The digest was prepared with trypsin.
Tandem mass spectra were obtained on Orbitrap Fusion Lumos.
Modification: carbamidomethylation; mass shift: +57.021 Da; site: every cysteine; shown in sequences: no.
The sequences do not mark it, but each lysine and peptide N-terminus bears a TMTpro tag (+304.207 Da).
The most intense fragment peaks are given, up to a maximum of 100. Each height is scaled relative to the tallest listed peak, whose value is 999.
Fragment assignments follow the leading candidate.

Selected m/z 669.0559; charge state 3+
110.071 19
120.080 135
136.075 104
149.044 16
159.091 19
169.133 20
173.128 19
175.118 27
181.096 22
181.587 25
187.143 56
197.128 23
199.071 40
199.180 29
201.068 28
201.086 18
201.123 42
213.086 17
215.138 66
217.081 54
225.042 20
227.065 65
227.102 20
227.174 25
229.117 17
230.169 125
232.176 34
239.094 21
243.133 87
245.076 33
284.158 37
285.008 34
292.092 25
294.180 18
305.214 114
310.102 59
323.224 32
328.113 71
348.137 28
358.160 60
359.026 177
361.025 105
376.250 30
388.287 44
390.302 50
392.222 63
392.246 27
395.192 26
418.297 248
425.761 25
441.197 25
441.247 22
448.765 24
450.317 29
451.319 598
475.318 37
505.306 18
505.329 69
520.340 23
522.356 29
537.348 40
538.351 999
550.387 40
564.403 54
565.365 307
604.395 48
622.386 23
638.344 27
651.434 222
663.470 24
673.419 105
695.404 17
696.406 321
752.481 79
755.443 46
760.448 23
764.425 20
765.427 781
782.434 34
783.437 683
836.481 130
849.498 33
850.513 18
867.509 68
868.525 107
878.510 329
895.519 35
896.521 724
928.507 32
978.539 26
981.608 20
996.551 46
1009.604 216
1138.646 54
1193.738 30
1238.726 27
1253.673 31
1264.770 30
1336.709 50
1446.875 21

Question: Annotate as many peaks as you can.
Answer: y1 (451.32) | y2 (538.35) | y3 (651.43) | y4 (752.48) | y5 (867.51) | y6 (996.55) | b1 (418.30) | b2 (565.37) | b3 (696.41) | b4 (783.44) | b5 (896.52) | b6 (1009.60) | b7 (1138.65) | b8 (1253.67) | y2-H2O (520.34) | y5-H2O (849.50) | y6-H2O (978.54) | b4-H2O (765.43) | b5-H2O (878.51) | b9-H2O (1336.71) | a1 (390.30) | a4 (755.44) | a5 (868.53) | a6 (981.61) | internal-SL-CO (173.13) | internal-TL-CO (187.14) | internal-TL-H2O (197.13) | internal-DT-H2O (199.07) | internal-LL-CO (199.18) | internal-SL (201.12) | internal-TL (215.14) | internal-DT (217.08) | internal-ED-H2O (227.07) | internal-LL (227.17) | internal-LE (243.13) | internal-ED (245.08) | internal-LED (358.16) | F immonium (120.08) | tag ion (305.21)

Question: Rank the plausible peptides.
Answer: LFMSLLEDTLSK (99%)

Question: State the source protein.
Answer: Ubiquitin carboxyl-terminal hydrolase 48 (Usp48, Q3V0C5), residues 188 to 199.

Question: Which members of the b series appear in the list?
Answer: b1, b2, b3, b4, b5, b6, b7 and b8.

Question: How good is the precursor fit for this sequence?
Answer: Theoretical m/z 669.0560; mass error -0.2 ppm.

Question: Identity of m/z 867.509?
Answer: It is y5 at m/z 867.509: the last 5 residues (DTLSK), charge 1+.